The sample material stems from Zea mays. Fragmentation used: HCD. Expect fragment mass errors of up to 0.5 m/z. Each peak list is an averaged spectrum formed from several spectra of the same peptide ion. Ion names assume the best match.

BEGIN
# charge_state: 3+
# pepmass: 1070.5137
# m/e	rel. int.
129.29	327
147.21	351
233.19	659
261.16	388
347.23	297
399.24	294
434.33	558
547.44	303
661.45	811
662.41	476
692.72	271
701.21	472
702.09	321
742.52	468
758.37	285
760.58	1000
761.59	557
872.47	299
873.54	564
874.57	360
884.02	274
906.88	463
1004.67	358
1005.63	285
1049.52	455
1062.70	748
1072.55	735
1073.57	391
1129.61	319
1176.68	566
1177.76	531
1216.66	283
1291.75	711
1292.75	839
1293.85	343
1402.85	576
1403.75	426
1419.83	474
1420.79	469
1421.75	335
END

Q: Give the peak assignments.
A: 147.21 -> y1, 233.19 -> a2, 261.16 -> b2, 347.23 -> y3, 434.33 -> y4, 547.44 -> y5, 661.45 -> y6, 758.37 -> b7, 760.58 -> y7, 761.59 -> y7 13C, 872.47 -> b8, 873.54 -> y8, 874.57 -> y8 13C, 1004.67 -> y9, 1005.63 -> y9 13C, 1072.55 -> b10, 1073.57 -> b10 13C, 1129.61 -> b11, 1176.68 -> y11, 1177.76 -> y11 13C, 1216.66 -> b12, 1291.75 -> y12, 1419.83 -> y13, 1420.79 -> y13 13C

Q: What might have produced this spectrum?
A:
1. FITSDGHNTVGSTTEGSVQDGDMIVNLSSIK, very high

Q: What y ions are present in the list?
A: y1, y3, y4, y5, y6, y7, y8, y9, y11, y12 and y13.

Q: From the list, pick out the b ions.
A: b2, b7, b8, b10, b11 and b12.

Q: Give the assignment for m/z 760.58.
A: m/z 760.58 is y7: the last 7 residues (VNLSSIK), charge 1+.

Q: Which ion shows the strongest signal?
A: The m/z 760.58 peak is y7, meaning the last 7 residues (VNLSSIK), charge 1+.